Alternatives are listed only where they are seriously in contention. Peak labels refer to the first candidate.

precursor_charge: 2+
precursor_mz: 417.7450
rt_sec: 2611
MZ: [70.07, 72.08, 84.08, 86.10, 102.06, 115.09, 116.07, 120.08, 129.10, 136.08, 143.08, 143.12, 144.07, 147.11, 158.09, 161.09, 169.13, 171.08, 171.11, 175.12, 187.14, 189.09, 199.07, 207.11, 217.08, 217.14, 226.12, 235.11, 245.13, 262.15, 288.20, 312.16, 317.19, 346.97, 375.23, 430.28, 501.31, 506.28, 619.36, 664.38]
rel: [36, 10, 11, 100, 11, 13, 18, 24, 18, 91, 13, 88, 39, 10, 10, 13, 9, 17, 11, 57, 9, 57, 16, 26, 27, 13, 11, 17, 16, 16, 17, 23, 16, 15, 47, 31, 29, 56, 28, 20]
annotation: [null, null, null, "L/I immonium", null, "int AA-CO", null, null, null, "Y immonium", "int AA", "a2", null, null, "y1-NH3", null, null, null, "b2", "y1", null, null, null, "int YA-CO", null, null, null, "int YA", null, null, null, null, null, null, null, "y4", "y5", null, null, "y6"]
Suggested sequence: GIYALAAR
Estimated confidence: confident, 99%
Mods: none
Elemental formula: C38H63N11O10
Monoisotopic mass: 833.4759 Da
Cleavages seen: 4 of 7
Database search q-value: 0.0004
Organism: Mus musculus
Observed mass: 833.475 Da

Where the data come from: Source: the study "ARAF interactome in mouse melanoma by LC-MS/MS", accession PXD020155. Taxon: Mus musculus. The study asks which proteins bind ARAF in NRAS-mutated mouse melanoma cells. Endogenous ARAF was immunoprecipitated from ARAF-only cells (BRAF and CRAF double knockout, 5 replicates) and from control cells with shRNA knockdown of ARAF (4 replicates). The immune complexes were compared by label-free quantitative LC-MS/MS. The sample: strain: NRAS-mutated mouse melanoma cells; material: cultured melanoma cells; medium: HAM F-12 with 10% fetal bovine serum; extract: anti-ARAF immunoprecipitation, on-bead tryptic digest. Digested with trypsin. Instrument = Q Exactive HF-X; fragmentation = HCD.